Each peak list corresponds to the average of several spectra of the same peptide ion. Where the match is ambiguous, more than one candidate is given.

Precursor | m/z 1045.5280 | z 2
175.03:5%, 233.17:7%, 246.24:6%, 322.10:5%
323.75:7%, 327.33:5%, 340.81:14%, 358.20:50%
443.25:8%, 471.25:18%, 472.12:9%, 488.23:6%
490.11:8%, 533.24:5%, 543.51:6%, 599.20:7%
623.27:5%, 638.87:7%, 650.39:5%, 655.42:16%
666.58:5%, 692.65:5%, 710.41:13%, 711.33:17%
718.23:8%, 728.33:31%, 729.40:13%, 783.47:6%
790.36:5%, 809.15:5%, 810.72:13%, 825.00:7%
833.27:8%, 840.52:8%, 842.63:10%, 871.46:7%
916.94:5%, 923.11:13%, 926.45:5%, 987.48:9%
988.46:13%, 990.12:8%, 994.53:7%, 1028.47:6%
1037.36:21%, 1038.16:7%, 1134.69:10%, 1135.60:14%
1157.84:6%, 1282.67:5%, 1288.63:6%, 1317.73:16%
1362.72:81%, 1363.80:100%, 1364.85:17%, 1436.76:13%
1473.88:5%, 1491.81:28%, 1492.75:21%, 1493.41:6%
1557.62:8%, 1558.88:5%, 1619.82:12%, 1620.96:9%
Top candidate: NDQLKEPMFFGQPVNVAR (confidence 99%)
Formula: C93H144N26O27S
Calculated monoisotopic mass: 2089.0415 Da
Share of listed intensity explained: 54%
Source protein: Ribonucleoside-diphosphate reductase 1 subunit beta (nrdB, P69924)
Location: 11-28
Labelled peaks: 175.03 is y1, 246.24 is y2, 327.33 is y3-H2O, 358.20 is b3, 443.25 is a4, 471.25 is b4, 599.20 is b5, 655.42 is y6, 710.41 is b6-H2O, 711.33 is b6-NH3, 728.33 is b6, 729.40 is b6 iso1, 783.47 is y7, 810.72 is y14^2, 840.52 is y8, 923.11 is b16^2, 987.48 is y9, 988.46 is y17^2, 1037.36 is p-NH3^2, 1134.69 is y10, 1362.72 is y12, 1473.88 is y13-H2O, 1491.81 is y13, 1492.75 is y13 iso1, 1619.82 is y14, 1620.96 is y14 iso1

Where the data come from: Sample species: Escherichia coli. The fragments were produced by HCD. The fragment scans are low resolution (about ±0.5 m/z).